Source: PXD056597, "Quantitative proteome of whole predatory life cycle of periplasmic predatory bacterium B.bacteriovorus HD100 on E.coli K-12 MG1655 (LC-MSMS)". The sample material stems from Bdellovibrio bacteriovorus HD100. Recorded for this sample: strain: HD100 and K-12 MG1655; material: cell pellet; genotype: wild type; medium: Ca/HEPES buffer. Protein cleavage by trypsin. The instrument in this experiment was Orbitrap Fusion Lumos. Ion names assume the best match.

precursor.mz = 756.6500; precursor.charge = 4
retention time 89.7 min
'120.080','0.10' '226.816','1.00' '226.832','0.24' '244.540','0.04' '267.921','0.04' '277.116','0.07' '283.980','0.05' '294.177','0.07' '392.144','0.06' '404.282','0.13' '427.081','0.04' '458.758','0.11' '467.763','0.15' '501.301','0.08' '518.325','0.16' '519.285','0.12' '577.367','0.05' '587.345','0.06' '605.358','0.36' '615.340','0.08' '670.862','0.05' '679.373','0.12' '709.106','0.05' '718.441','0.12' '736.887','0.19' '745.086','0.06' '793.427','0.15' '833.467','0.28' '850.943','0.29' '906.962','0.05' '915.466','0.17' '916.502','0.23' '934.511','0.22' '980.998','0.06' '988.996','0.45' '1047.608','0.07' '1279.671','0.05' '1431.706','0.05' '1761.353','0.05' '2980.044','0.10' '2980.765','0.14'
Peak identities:
  120.08 immonium F
  277.12 internal FE
  392.14 internal FED
  404.28 b1
  501.30 b2-NH3
  518.33 b2
  519.29 y5
  577.37 a3
  587.35 b3-H2O
  605.36 b3
  615.34 y8^2
  670.86 y9-NH3^2
  679.37 y9^2
  718.44 b4
  736.89 y10^2
  793.43 y11^2
  833.47 b5
  850.94 y12^2
  915.47 y13^2
  916.50 b6-H2O
  934.51 b6
  989.00 y14^2
  1047.61 b7
Peptide: [TMTpro]-VNSLDTLFEDIDQYK[TMTpro]DSSVAR, near certain, 99%
Molecular formula: C120[13C]14H213N29[15N]4O45
Bond coverage: 14 of 20
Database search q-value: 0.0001
Protein match: Adventurous gliding motility protein X (aglX, Q6MRA9)
Protein positions: 74-94
Neutral mass: 3022.571 Da
Residues the ladder does not order: Y14-D16, S17-R21